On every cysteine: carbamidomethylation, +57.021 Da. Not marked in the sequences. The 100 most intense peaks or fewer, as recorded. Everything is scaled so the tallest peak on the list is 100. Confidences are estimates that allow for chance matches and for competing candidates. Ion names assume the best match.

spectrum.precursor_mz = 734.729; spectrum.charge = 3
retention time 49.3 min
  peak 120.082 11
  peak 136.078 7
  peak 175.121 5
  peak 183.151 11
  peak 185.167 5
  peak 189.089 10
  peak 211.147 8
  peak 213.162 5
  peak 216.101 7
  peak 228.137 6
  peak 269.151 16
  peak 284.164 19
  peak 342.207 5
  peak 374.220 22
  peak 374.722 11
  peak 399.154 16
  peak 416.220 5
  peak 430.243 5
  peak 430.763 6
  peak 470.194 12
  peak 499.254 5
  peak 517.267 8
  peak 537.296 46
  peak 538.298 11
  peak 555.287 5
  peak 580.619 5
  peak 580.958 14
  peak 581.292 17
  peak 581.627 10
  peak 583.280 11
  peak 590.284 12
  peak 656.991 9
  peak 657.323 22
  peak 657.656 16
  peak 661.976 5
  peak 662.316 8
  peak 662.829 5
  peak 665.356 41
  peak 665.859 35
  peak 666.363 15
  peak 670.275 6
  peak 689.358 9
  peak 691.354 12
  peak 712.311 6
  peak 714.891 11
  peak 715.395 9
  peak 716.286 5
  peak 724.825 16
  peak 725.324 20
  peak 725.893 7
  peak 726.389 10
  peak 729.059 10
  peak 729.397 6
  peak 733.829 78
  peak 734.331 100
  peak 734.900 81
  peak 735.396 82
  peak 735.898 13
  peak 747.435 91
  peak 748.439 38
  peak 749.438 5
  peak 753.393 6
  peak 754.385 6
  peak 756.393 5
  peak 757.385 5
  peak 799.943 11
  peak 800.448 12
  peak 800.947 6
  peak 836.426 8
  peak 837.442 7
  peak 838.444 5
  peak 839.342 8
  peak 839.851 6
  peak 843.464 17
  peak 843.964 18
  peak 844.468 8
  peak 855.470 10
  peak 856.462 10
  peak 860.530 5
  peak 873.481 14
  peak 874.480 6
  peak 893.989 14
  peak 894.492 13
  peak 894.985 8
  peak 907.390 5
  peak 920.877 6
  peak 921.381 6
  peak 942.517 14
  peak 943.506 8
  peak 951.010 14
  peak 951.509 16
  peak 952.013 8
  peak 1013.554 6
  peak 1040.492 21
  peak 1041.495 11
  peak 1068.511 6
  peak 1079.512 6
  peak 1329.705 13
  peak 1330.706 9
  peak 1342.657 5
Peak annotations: 175.12 y1; 183.15 int LP-CO; 185.17 int LV-CO; 189.09 b2; 211.15 int LP; 213.16 int LV; 216.10 int NT; 228.14 int LN; 269.15 y5^2; 284.16 b3-H2O; 374.22 y7^2; 374.72 y7^2 isotope; 399.15 int PEGD; 416.22 b4; 430.76 y8^2; 470.19 int PEGDA; 499.25 b5-H2O; 517.27 b5; 537.30 y5; 538.30 y5 isotope; 583.28 int PEGDAL; 665.36 y13^2; 665.86 y13^2 isotope; 666.36 y13^2 2nd isotope; 714.89 y14^2; 715.40 y14^2 isotope; 729.06 precursor-NH3^3; 729.40 precursor-NH3^3 isotope; 747.44 y7; 748.44 y7 isotope; 749.44 y7 2nd isotope; 756.39 b8-H2O; 757.39 b8-NH3; 799.94 y16^2; 800.45 y16^2 isotope; 800.95 y16^2 2nd isotope; 843.46 y17^2; 843.96 y17^2 isotope; 844.47 y17^2 2nd isotope; 855.47 b9-H2O; 873.48 b9; 874.48 b9 isotope; 893.99 y18^2; 894.49 y18^2 isotope; 951.01 y19^2; 951.51 y19^2 isotope; 952.01 y19^2 2nd isotope; 1329.71 y13; 1330.71 y13 isotope; 1342.66 b14
Candidates:
#1 STLNTSGLVPEGDALPIPGAHR | 99%
Chemical formula: C95H156N28O32
Explained intensity: 49%
Bond coverage: 11 of 21
Protein: Cytosolic 10-formyltetrahydrofolate dehydrogenase (ALDH1L1, O75891)
Observed mass: 2201.165 Da

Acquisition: Species: Homo sapiens. The peptide ions were fragmented by HCD.